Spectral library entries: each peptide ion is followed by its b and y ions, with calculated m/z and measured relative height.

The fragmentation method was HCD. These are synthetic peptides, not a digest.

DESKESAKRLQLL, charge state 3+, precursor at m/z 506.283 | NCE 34
(132.102, 68) y1
(245.077, 56) b2
(245.186, 21) y2
(332.109, 6) b3
(460.204, 5) b4
(464.801, 10) y8^2
(516.259, 5) b9^2
(529.322, 20) y9^2
(572.801, 10) b10^2
(589.246, 9) b5
(593.369, 18) y10^2
(636.885, 100) y11^2
(642.430, 10) y5
(693.373, 43) b12^2
(701.407, 12) y12^2
(770.525, 11) y6
(841.562, 4) y7
(928.594, 17) y8
(1057.636, 15) y9

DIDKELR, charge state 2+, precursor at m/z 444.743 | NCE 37
(175.119, 25) y1
(229.118, 10) b2
(273.174, 7) y4^2
(288.203, 53) y2
(330.687, 10) y5^2
(387.229, 3) y6^2
(417.246, 31) y3
(545.341, 51) y4
(660.367, 100) y5

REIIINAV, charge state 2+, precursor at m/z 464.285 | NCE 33
(118.086, 23) y1
(189.123, 18) y2
(256.663, 2) b4^2
(286.151, 4) b2
(303.166, 2) y3
(313.205, 1) b5^2
(399.235, 22) b3
(405.745, 4) b7^2
(512.319, 100) b4
(625.403, 57) b5
(739.446, 86) b6
(810.483, 16) b7

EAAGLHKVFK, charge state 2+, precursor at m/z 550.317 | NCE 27
(147.113, 44) y1
(201.087, 37) b2
(272.124, 11) b3
(294.181, 61) y2
(329.146, 12) b4
(329.705, 5) y5^2
(386.247, 5) y6^2
(393.250, 24) y3
(403.730, 3) b8^2
(414.758, 26) y7^2
(442.230, 8) b5
(450.277, 100) y8^2
(477.264, 15) b9^2
(485.795, 56) y9^2
(521.345, 26) y4
(579.289, 17) b6
(658.404, 72) y5
(707.383, 17) b7
(771.488, 15) y6
(806.452, 37) b8
(828.509, 57) y7
(899.546, 62) y8
(953.520, 56) b9

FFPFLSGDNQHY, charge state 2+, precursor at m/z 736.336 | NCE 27
(295.144, 9) b2
(319.140, 4) y2
(392.197, 2) b3
(539.265, 1) b4
(561.242, 3) y4
(589.267, 100) y10^2
(652.349, 2) b5
(662.801, 6) y11^2
(676.269, 2) y5
(733.290, 10) y6
(820.322, 27) y7
(933.406, 24) y8
(1080.474, 10) y9
(1177.527, 26) y10

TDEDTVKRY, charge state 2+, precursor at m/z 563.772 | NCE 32
(182.081, 46) y1
(217.082, 100) b2
(333.700, 5) y5^2
(338.182, 12) y2
(346.124, 8) b3
(391.214, 9) y6^2
(455.735, 27) y7^2
(461.151, 4) b4
(466.277, 18) y3
(473.235, 8) b8^2
(513.249, 22) y8^2
(562.199, 2) b5
(565.346, 16) y4
(666.393, 29) y5
(781.420, 33) y6
(910.463, 38) y7
(1025.490, 11) y8

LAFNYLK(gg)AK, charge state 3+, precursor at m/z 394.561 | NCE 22
(147.113, 4) y1
(185.128, 12) b2
(218.150, 16) y2
(230.648, 1) y3^2
(287.190, 2) y4^2
(332.197, 4) b3
(368.721, 2) y5^2
(425.743, 2) y6^2
(446.240, 18) b4
(460.288, 100) y3
(499.277, 12) y7^2
(534.795, 9) y8^2
(573.372, 22) y4
(609.303, 23) b5
(736.435, 12) y5
(850.478, 9) y6

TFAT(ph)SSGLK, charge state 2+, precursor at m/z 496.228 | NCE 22
(147.113, 8) y1
(249.123, 55) b2
(317.218, 3) y3
(320.160, 9) b3
(372.170, 2) y7^2
(404.250, 4) y4
(445.705, 22) y8^2
(491.282, 10) y5
(672.296, 10) y6
(743.333, 100) y7
(890.402, 6) y8

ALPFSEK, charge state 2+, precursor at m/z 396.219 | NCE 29
(147.113, 10) y1
(185.128, 20) b2
(276.155, 5) y2
(304.158, 100) y5^2
(363.187, 33) y3
(510.256, 34) y4
(607.309, 93) y5

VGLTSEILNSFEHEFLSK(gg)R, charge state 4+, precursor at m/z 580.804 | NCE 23
(157.097, 4) b2
(270.181, 2) b3
(371.229, 3) b4
(417.257, 1) y2
(458.261, 1) b5
(465.233, 2) y10^3
(503.248, 6) y11^3
(504.289, 6) y3
(515.775, 2) y7^2
(540.943, 14) y12^3
(578.637, 4) y13^3
(587.304, 20) b6
(617.373, 4) y4
(650.662, 3) y15^3
(653.831, 15) y9^2
(684.345, 10) y16^3
(697.347, 31) y10^2
(700.388, 39) b7
(722.039, 5) y17^3
(741.046, 14) y18^3
(754.368, 100) y11^2
(778.883, 3) b14^2
(810.910, 33) y12^2
(813.472, 5) b8
(852.417, 2) b15^2
(867.452, 5) y13^2
(927.515, 2) b9
(975.489, 5) y15^2
(1026.013, 2) y16^2

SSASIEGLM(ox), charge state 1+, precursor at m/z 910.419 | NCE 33
(166.053, 100) y1
(175.071, 8) b2
(246.108, 7) b3
(279.137, 32) y2
(333.140, 29) b4
(336.159, 26) y3
(446.225, 5) b5
(465.201, 24) y4
(575.267, 6) b6
(578.285, 10) y5
(632.289, 6) b7

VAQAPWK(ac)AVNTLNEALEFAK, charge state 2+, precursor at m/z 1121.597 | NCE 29
(147.113, 6) y1
(171.113, 15) b2
(218.150, 15) y2
(299.171, 100) b3
(365.218, 30) y3
(370.208, 43) b4
(467.261, 7) b5
(494.261, 27) y4
(607.345, 20) y5
(653.341, 11) b6
(678.382, 18) y6
(782.910, 1) b14^2
(795.430, 11) y14^2
(807.425, 11) y7
(823.446, 24) b7
(888.470, 4) y15^2
(894.483, 17) b8
(921.468, 28) y8
(936.996, 78) y16^2
(972.515, 21) y17^2
(993.552, 9) b9
(1034.552, 16) y9
(1036.544, 3) y18^2
(1107.595, 1) b10
(1135.599, 25) y10
(1208.642, 1) b11
(1249.642, 62) y11
(1348.711, 42) y12
(1419.748, 63) y13
(1589.853, 20) y14
(1775.933, 5) y15
(1872.985, 26) y16
(1944.023, 1) y17

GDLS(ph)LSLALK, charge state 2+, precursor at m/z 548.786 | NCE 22
(147.113, 30) y1
(173.056, 11) b2
(260.197, 26) y2
(286.140, 23) b3
(331.234, 29) y3
(444.318, 15) y4
(453.138, 5) b4
(462.762, 100) y8^2
(520.275, 11) y9^2
(531.350, 77) y5
(566.222, 2) b5
(644.434, 31) y6
(653.254, 4) b6
(766.338, 2) b7
(811.432, 75) y7
(837.375, 5) b8
(924.517, 11) y8
(950.459, 6) b9

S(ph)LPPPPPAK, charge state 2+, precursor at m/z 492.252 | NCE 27
(147.113, 1) y1
(255.158, 1) y5^2
(281.090, 2) b2
(303.684, 5) y6^2
(352.211, 100) y7^2
(378.142, 1) b3
(412.255, 2) y4
(509.308, 8) y5
(606.361, 27) y6
(703.414, 15) y7